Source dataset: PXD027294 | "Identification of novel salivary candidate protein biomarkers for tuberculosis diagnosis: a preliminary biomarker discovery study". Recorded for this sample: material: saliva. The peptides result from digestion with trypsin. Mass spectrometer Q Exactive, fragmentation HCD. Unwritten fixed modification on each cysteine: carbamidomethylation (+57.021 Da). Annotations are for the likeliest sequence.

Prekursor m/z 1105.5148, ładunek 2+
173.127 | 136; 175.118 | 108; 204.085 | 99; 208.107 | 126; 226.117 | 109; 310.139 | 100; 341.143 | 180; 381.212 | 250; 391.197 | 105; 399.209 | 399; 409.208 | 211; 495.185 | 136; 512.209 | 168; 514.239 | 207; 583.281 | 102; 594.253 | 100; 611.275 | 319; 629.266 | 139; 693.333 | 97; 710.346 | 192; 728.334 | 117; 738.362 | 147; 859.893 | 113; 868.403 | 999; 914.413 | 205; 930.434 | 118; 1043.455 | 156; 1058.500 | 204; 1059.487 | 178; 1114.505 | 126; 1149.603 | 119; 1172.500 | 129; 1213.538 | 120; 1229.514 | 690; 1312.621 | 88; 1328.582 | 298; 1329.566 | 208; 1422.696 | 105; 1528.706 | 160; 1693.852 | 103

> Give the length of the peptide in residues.
Number of residues: 19.

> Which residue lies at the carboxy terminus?
R (arginine).

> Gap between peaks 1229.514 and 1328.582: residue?
Taking the difference yields 99.068, in agreement with valine (V), residue mass 99.068.

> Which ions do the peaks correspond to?
175.118 y1 | 399.209 y3 | 514.239 y4 | 629.266 y5 | 728.334 y6 | 914.413 y7 | 1043.455 y8 | 1172.500 y9 | 1229.514 y10 | 1328.582 y11 | 1528.706 y13 | 868.403 y15-H2O++ | 226.117 internal-QP

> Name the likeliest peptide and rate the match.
{"QGDRQPTVVGEEWVDDHSR": "99%"}

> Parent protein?
Cornulin (CRNN, Q9UBG3), residues 430 to 448.